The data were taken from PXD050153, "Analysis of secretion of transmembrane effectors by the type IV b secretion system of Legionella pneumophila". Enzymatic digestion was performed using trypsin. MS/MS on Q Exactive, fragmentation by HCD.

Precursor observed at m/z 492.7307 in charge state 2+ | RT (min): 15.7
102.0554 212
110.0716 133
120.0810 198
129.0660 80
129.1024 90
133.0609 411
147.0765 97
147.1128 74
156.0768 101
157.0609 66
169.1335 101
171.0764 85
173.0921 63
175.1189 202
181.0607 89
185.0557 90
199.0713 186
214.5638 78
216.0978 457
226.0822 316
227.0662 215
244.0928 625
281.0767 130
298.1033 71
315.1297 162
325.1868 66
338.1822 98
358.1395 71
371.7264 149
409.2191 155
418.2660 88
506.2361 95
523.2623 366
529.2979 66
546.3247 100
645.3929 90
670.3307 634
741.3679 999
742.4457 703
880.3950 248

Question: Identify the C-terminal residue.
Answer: R = arginine.

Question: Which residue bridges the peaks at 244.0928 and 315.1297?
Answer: Gap: 71.0369 | Match: alanine (A) | Residue mass: 71.0371

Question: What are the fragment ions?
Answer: y1+ 175.1189; y2+ 338.1822; y3+ 409.2191; y4+ 523.2623; y5+ 670.3307; y6+ 741.3679; b2+ 244.0928; b3+ 315.1297; y4-NH3+ 506.2361; b2-H2O+ 226.0822; b2-NH3+ 227.0662; b3-NH3+ 298.1033; a2+ 216.0978; E immonium 102.0554; F immonium 120.0810

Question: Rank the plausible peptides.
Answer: NEAFNAYR (confidence 99%)

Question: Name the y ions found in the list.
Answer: y1, y2, y3, y4, y5 and y6.

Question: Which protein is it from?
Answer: Enhanced entry protein EnhC (JBJ86_00680, A0AAN5SZC6), residues 22 to 29.